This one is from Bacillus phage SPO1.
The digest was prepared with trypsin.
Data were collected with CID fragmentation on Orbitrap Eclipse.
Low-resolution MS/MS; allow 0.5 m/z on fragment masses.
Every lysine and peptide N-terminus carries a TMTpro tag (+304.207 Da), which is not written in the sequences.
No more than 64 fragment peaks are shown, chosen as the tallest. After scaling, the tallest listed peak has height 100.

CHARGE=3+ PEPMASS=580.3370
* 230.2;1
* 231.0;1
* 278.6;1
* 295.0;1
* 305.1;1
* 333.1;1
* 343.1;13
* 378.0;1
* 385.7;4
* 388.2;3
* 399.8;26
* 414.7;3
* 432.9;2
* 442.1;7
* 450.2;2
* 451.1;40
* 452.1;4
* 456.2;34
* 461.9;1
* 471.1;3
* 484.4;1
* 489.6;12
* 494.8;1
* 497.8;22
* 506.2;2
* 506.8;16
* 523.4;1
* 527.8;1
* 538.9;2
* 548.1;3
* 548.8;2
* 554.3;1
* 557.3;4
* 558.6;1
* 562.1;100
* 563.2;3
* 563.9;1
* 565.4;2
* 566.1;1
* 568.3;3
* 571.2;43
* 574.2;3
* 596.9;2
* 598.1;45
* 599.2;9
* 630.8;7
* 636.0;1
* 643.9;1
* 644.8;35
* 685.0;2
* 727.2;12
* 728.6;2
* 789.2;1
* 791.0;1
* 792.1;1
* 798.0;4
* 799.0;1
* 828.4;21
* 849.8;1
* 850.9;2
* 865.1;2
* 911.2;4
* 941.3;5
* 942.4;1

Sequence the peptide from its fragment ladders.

The precursor ion (m/z 580.3370, charge 3+) has a neutral mass of 1737.989 Da.

Beginning at water plus a proton (19.018), read the y ions from the C-terminus:
y1 451.1: +432.1 = K(+304.21)
y2 598.1: +147.0 = F
y3 727.2: +129.1 = E
y4 828.4: +101.2 = T
y5 941.3: +112.9 = L/I
Subtract the last y ion from the whole peptide (MH+): 797.7 = a gap (residues unknown)

Reading the b ions from the N-terminus, with a proton (1.007) as the start:
b1 442.1: +441.1 = H with the terminal +304.21
b(n) 911.2: +469.1 = a gap (residues unknown)

Between the cleavages of b 442.1 and y 941.3, by the precursor mass: 356.6 = a gap (residues unknown)

The steps fix H{356.6}LTEFK, where a mass stands for residues that they leave open. Any L could be I.

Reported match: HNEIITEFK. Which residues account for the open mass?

- NEI: calculated 356.170, observed 356.6
Peptide mass: 1737.991 Da (calculated).

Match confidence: 99%
Annotation: 343.1 -> b3++, 399.8 -> b4++, 414.7 -> y4++, 442.1 -> b1, 451.1 -> y1, 452.1 -> y1 13C, 456.2 -> b5++, 471.1 -> y5++, 497.8 -> b6-H2O++, 506.8 -> b6++, 562.1 -> b7-H2O++, 571.2 -> b7++, 574.2 -> prec-H2O+++, 598.1 -> y2, 599.2 -> y2 13C, 644.8 -> b8++, 727.2 -> y3, 828.4 -> y4, 911.2 -> b5, 941.3 -> y5, 942.4 -> y5 13C